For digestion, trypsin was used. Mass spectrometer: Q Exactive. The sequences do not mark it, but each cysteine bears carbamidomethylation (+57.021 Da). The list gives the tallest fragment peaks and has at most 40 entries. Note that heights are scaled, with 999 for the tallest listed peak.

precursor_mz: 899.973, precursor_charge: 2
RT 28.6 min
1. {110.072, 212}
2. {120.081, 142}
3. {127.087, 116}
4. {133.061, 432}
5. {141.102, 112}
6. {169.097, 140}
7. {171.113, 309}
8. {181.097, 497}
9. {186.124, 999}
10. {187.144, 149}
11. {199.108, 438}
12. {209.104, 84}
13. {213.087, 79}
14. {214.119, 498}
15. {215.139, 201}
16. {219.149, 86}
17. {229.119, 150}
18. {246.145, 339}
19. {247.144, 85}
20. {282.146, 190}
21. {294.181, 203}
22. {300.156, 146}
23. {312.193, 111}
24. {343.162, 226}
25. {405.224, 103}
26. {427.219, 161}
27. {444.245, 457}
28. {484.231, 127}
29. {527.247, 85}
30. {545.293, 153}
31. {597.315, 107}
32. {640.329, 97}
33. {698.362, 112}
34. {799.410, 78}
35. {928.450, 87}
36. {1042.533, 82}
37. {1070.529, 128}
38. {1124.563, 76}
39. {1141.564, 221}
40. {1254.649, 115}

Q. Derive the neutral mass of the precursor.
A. Multiplying (m/z − 1.00728) by 2 gives a neutral mass of 1797.931 Da.

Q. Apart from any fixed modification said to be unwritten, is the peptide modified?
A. No, none.

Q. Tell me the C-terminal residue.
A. N, that is, asparagine.

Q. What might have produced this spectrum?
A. NVETTLFQHAITPTLN (99%)

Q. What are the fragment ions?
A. imm. H (110.072); imm. F (120.081); y1 (133.061); int(TP-CO) (171.113); int(TP-H2O) (181.097); a2 (186.124); int(TL-CO) (187.144); int(TP) (199.108); int(HA) (209.104); b2 (214.119); int(TL) (215.139); y2-NH3 (229.119); y2 (246.145); int(TPT-H2O) (282.146); int(ITP-H2O) (294.181); int(TPT) (300.156); int(ITP) (312.193); b3 (343.162); y4-NH3 (427.219); y4 (444.245); int(FQHA) (484.231); b5-H2O (527.247); y5 (545.293); b6-H2O (640.329); a9 (1042.533); b9 (1070.529); b10 (1141.564); b11 (1254.649)

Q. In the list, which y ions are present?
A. y1, y2, y4 and y5.

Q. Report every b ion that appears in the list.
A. b2, b3, b9, b10 and b11.